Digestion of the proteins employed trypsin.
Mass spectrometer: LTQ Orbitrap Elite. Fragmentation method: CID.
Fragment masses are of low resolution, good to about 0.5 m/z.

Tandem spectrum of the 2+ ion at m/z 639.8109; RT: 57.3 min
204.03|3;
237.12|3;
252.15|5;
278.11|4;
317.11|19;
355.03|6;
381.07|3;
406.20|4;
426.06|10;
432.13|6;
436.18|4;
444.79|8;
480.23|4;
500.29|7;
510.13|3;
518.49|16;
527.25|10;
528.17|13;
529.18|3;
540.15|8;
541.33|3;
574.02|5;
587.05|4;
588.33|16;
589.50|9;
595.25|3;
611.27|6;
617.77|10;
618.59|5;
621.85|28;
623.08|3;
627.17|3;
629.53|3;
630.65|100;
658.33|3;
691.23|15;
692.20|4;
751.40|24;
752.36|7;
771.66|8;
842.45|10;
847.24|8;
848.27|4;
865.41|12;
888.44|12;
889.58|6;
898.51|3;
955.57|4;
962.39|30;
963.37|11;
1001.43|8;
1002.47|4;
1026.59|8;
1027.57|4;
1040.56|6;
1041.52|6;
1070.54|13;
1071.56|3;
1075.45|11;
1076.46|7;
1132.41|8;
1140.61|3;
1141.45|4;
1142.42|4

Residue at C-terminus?
K, that is, lysine.

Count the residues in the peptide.
Residues: 12.

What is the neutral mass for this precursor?
Evaluating 2 × (m/z − 1.00728) gives 1277.607 Da.

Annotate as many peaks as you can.
precursor-H2O²⁺ 630.65; b9 962.39; y7 751.40; y3 317.11; y9²⁺ 518.49; y6 588.33; b6 691.23; b5 528.17; y8 888.44; b9 iso1 963.37; b10 1075.45; b11 1132.41; y8²⁺ 444.79; b8 847.24; a5 500.29; y7 iso1 752.36; b10 iso1 1076.46; y8 iso1 889.58; y4 432.13; y11²⁺ 611.27; b6 iso1 692.20; b8 iso1 848.27; y2 204.03; b5-H2O 510.13; b5 iso1 529.18

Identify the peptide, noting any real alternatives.
GGEFHYGVDIGK (0.99)